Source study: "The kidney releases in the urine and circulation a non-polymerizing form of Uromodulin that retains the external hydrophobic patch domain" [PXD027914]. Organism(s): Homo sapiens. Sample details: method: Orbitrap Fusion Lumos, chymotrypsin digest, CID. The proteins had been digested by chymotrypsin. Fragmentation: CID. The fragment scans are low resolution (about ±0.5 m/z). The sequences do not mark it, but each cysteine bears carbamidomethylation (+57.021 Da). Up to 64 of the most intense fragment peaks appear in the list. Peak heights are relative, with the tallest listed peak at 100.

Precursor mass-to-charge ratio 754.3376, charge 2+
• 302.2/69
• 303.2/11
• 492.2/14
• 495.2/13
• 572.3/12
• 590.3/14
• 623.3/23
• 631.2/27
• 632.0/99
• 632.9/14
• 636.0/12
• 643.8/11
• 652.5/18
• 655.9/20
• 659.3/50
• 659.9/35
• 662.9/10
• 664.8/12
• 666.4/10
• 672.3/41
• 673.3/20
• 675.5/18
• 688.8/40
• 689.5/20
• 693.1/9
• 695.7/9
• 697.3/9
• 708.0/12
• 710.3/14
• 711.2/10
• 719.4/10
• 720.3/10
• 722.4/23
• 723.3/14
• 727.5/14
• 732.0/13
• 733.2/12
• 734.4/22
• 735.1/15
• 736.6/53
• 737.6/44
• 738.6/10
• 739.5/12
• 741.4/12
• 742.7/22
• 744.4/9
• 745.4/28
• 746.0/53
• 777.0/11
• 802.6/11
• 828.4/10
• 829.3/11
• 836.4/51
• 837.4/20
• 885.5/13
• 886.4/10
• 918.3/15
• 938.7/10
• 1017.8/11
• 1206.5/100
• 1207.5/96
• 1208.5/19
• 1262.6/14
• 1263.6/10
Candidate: ASTDTM(+15.99)GRPCLPW (prob. 99%)
Calculated mass: 1506.6595 Da | Protein: Urokinase-type plasminogen activator (PLAU, P00749) | Species: Homo sapiens | Precursor neutral mass: 1506.661 Da | Order taken from the database: A1-S2, T3-M6, P9-L11, P12-W13
Marked peaks: 1206.5 [b11] | 1207.5 [b11+i] | 302.2 [y2] | 836.4 [b8] | 672.3 [y5] | 745.4 [precursor-H2O^2] | 623.3 [b6] | 673.3 [y5+i] | 837.4 [b8+i] | 675.5 [y11^2] | 885.5 [y7] | 828.4 [y6]